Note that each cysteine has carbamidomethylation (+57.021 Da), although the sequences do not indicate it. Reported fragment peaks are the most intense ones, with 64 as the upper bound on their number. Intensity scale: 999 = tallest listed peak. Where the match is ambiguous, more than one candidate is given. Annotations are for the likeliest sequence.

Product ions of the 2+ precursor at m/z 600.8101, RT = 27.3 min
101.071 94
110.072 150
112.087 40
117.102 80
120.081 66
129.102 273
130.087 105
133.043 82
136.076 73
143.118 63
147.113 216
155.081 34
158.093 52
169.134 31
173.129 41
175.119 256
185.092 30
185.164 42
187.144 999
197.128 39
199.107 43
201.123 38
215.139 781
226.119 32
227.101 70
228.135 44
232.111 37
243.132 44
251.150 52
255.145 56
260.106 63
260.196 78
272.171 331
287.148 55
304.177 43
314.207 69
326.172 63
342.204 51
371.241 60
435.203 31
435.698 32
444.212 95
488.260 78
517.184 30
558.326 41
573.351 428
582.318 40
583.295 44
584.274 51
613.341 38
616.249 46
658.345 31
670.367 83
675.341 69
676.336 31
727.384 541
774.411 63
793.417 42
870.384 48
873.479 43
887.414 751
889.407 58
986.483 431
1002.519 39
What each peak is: a2 = 187.144, b2 = 215.139, y8 = 887.414, y7 = 727.384, y9 = 986.483, y2 = 272.171, y1 = 175.119, y8^2 = 444.212, Imm-Q = 101.071, y6 = 670.367, Imm-C(cam) = 133.043, b3 = 314.207, int(VC) = 260.106, y3 = 371.241, y2-17 = 255.145, y1-17 = 158.093, y8-17 = 870.384, int(QV) = 228.135, Imm-R-17 = 112.087, b2-18 = 197.128, y5 = 613.341, int(VC-28) = 232.111, y8-17^2 = 435.698
Matches:
* TLVCGGNQVPR [99%]
PTMs: only the fixed ones
Elemental formula: C49H85N17O16S
Explained intensity: 63%
From protein: Cytosolic 10-formyltetrahydrofolate dehydrogenase (ALDH1L1, O75891)
Likely also present: VPEVVQTSSPR (2+, m/z 599.82): b3 = 326.172, y6 = 675.341, y7 = 774.411, y8 = 873.479, y9 = 1002.519

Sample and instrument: Organism: Homo sapiens. Acquired with HCD fragmentation.